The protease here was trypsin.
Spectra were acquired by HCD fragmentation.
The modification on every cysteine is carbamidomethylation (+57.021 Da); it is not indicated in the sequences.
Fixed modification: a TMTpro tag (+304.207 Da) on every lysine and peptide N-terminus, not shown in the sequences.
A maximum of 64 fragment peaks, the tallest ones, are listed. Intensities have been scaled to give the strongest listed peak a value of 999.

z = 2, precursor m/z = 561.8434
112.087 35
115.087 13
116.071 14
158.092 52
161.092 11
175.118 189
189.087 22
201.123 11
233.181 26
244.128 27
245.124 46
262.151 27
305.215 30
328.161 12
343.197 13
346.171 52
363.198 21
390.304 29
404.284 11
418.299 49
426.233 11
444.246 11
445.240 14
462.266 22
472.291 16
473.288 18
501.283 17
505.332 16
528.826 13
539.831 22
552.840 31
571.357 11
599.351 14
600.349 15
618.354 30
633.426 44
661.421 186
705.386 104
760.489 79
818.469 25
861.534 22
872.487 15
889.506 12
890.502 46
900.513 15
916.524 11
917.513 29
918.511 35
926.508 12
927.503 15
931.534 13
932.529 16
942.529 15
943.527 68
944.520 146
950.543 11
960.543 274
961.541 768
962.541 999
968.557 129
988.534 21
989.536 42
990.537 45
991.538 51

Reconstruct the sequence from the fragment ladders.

Precursor at m/z 561.8434 and 2+, hence neutral mass 1121.672 Da.

y series from the C-terminal end, starting value H2O + H+ (19.018):
y1 175.118: +156.100 = R
y2 262.151: +87.033 = S
y3 363.198: +101.047 = T
y4 462.266: +99.068 = V
y? 618.354: +156.088 = a gap (could be R, or G + V, in either order)
y? 705.386: +87.032 = S
Between the last y ion and the whole peptide (MH+): 417.29 = L/I with the terminal +304.21

b series from the N-terminal end, starting value H+ (1.007):
b1 418.299: +417.292 = L/I with the terminal +304.21
b2 505.332: +87.033 = S
b? 661.421: +156.089 = a gap (could be R, or G + V, in either order)
b? 760.489: +99.068 = V
b? 861.534: +101.045 = T
(MH+ - H2O) less the final b ion: 243.13 = a gap (could be R + S, in either order)

These steps get as far as LS(156.089 Da)VTSR, leaving the gaps open. Each L may be isoleucine.

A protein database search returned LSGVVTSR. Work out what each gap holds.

The gap of 156.089 is GV, calculated 156.090.
Calculated mass 1121.673 Da; observed 1121.672 Da.

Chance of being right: 99%
Annotated peaks:
- Imm-R-17, 112.09
- y1-17, 158.09
- y1, 175.12
- internal SGV, 244.13
- y2-17, 245.12
- y2, 262.15
- intact tag, 305.22
- internal SGVV, 343.20
- y3-17, 346.17
- y3, 363.20
- a1, 390.30
- b1, 418.30
- y4-17, 445.24
- y4, 462.27
- b2, 505.33
- parent-18^2, 552.84
- y6-18, 600.35
- y6, 618.35
- a4, 633.43
- b4, 661.42
- y7, 705.39
- b5, 760.49
- b6, 861.53